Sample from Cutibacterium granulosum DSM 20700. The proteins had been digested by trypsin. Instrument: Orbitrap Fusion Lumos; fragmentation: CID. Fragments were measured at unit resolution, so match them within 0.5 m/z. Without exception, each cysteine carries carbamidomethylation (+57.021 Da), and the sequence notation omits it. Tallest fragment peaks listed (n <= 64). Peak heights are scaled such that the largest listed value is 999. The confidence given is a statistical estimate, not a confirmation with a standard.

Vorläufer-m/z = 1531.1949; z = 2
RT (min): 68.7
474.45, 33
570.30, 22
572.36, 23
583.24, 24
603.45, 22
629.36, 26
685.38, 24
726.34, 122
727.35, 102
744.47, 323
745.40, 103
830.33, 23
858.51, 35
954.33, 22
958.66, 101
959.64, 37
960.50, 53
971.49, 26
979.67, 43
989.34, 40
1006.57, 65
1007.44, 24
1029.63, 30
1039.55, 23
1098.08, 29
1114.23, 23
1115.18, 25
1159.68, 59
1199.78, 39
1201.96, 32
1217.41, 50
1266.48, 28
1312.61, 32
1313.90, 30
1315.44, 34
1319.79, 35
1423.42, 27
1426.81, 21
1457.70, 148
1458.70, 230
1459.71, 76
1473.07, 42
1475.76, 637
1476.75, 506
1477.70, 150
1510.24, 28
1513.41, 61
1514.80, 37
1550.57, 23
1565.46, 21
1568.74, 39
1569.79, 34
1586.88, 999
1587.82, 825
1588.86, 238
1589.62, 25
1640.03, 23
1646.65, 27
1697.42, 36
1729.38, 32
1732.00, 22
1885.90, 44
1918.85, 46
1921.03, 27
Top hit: RPVYLDMMPPCN[+0.9840]GGCPAGENIQEWLR [good, 90%]
Elemental formula: C131H201N37O40S4
Monoisotopic mass: 3060.3714 Da
Mass error: +1.2 ppm
Matched intensity: 72%
Bonds covered: 7 of 25
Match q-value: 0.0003
Neutral mass: 3060.375 Da
Order taken from the database: R1-L5, P9-N12, G13-E19, N20-Q22, W24-R26
Fragment assignments:
474.45 y3 +WLR
603.45 y4 +E
958.66 y7 +NIQ
1586.88 y14
1159.68 y20^2
629.36 b5
744.47 b6 +D
1006.57 b8 +MM
1475.76 b12
1568.74 y14-H2O
726.34 b6-H2O
858.51 b7-NH3
1457.70 b12-H2O
1458.70 b12-NH3
1514.80 b13-H2O
745.40 b6 M+1
959.64 y7 M+1
1007.44 b8 M+1
1459.71 b12-NH3 M+1
1476.75 b12 M+1
1587.82 y14 M+1